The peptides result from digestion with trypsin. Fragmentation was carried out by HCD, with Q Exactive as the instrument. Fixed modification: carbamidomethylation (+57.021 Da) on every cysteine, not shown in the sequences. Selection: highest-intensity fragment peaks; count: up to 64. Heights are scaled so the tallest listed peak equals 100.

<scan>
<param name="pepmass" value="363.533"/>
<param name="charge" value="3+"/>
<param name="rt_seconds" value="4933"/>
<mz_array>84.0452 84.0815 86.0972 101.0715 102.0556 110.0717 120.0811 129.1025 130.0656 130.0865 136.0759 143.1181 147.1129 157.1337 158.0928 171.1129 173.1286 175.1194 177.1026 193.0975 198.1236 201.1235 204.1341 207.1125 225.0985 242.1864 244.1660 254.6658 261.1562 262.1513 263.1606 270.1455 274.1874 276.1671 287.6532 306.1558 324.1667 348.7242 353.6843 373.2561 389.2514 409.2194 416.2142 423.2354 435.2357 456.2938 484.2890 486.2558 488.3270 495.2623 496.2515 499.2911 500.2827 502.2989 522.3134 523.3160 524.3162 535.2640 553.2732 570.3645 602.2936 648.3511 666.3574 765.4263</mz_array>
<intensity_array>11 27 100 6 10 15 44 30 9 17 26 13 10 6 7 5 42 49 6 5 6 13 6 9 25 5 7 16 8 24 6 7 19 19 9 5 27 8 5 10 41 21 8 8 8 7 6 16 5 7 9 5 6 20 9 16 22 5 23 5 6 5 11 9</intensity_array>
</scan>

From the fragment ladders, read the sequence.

With a charge of 3+, the precursor at m/z 363.533 amounts to 1087.577 Da as a neutral molecule.

The y-ion series, read from the C-terminus, with a start of 19.018 (water plus a proton):
y1 175.1194: +156.1016 = R
y2 262.1513: +87.0319 = S
y3 409.2194: +147.0681 = F
y4 496.2515: +87.0321 = S
y5 553.2732: +57.0217 = G
y6 666.3574: +113.0842 = L/I
y7 765.4263: +99.0689 = V
Gap from the last y ion to MH+: 323.16 = maybe H + W; order not shown

b-ion ladder, read starting at the N-terminus, from a single proton (1.007):
b(n) 324.1667: +323.1594 = an unread stretch
b(n) 423.2354: +99.0687 = V

Result: <gap 323.1594>VLGSFSR, incomplete where a mass is shown. L is written for L/I.

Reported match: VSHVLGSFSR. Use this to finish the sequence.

VSH accounts for the 323.1594 gap (calc. 323.159).
Whole peptide: calculated 1087.577 Da, measured 1087.577.

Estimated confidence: 0.99
Labelled peaks: y1+ = 175.1194 | y2+ = 262.1513 | y3+ = 409.2194 | y4+ = 496.2515 | y5+ = 553.2732 | y6+ = 666.3574 | y7+ = 765.4263 | y9++ = 495.2623 | b3+ = 324.1667 | b4+ = 423.2354 | y1-NH3+ = 158.0928 | y5-H2O+ = 535.2640 | y6-H2O+ = 648.3511 | y9-H2O++ = 486.2558 | b3-H2O+ = 306.1558 | int LG-CO = 143.1181 | int LG = 171.1129 | int SH = 225.0985 | imm L/I = 86.0972 | imm H = 110.0717 | imm F = 120.0811